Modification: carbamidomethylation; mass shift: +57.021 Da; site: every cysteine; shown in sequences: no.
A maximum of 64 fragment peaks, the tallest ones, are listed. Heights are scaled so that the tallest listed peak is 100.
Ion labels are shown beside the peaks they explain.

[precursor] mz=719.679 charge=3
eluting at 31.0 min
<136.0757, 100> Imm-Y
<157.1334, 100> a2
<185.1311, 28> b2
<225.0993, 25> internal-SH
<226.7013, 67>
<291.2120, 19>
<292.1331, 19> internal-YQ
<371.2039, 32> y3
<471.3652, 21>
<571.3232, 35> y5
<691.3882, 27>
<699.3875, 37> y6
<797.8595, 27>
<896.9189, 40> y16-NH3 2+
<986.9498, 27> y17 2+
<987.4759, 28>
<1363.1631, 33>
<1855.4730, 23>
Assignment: ALYQSSHVDENDVQTVSHK (low, 60%)
Measured neutral mass: 2156.015 Da

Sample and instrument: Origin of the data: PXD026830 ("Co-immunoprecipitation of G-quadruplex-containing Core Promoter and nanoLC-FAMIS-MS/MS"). The analysed material came from Homo sapiens. The sample: strain: HEK293T; material: nuclear extract; extract: pull-down with biotinylated G4-containing core promoter DNA; treatment: vehicle (DMSO). The protease used was trypsin. Instrument: Orbitrap Exploris 480, HCD.